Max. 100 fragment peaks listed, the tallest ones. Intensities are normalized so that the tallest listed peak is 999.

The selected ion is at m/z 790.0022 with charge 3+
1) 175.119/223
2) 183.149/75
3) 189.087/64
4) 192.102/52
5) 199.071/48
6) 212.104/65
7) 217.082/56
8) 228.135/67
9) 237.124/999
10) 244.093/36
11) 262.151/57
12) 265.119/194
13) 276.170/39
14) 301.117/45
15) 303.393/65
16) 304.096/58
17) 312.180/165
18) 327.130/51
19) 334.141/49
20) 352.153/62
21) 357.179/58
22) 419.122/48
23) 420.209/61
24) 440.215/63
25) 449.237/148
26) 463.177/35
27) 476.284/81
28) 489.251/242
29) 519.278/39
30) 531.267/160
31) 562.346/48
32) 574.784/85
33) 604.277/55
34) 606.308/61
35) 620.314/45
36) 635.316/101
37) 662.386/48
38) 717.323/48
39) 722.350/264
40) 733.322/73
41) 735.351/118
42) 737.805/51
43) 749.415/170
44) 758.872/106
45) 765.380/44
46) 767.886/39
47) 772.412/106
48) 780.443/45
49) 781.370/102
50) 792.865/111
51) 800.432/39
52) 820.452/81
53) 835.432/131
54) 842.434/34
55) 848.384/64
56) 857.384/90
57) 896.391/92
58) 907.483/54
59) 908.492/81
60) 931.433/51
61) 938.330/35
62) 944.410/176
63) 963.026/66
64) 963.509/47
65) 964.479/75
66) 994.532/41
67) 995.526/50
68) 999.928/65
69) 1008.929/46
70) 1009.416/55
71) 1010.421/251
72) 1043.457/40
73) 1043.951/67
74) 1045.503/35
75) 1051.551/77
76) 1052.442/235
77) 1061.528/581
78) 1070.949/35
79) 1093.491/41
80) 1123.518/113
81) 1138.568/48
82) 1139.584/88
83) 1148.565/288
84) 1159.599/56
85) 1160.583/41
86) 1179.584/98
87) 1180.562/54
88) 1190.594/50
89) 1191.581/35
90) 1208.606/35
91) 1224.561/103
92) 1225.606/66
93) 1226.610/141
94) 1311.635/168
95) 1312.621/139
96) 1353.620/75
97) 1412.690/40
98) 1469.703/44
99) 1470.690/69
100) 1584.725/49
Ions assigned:
175.119  y1
312.180  y2
449.237  y3
635.316  y4
722.350  y5
835.432  y6
964.479  y7
1061.528  y8
531.267  y8++
1148.565  y9
574.784  y9++
1311.635  y10
1412.690  y11
1469.703  y12
735.351  y12++
1584.725  y13
792.865  y13++
857.384  y14++
944.410  y15++
1008.929  y16++
1052.442  y17++
265.119  b2
352.153  b3
848.384  y14-H2O++
999.928  y16-H2O++
334.141  b3-H2O
463.177  b4-H2O
938.330  b8-H2O
237.124  a2
189.087  int SE-CO
199.071  int SE-H2O
217.082  int SE
304.096  int EC(pam)
419.122  int C(pam)ED
Putative peptide: TYSEC(pam)EDGTYSPEISWHHR (prob. 99%)
PTMs: propionamide on C5 | Calculated mass: 2366.9862 Da | Mass error: -0.6 ppm | Matched intensity: 53% | Bond coverage: 17 of 18 | Protein match: Phosphatidylserine synthase 1 (PTDSS1, P48651) | Location: 415-433

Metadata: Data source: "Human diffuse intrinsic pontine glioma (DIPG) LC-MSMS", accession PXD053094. Sample from Homo sapiens. Recorded for this sample: material: anti-Flag immunoprecipitate from whole-cell lysate; extract: Flag affinity pull-down, SDS-PAGE gel bands. Protease: trypsin. Fragment spectra were generated by HCD and measured on Q Exactive HF.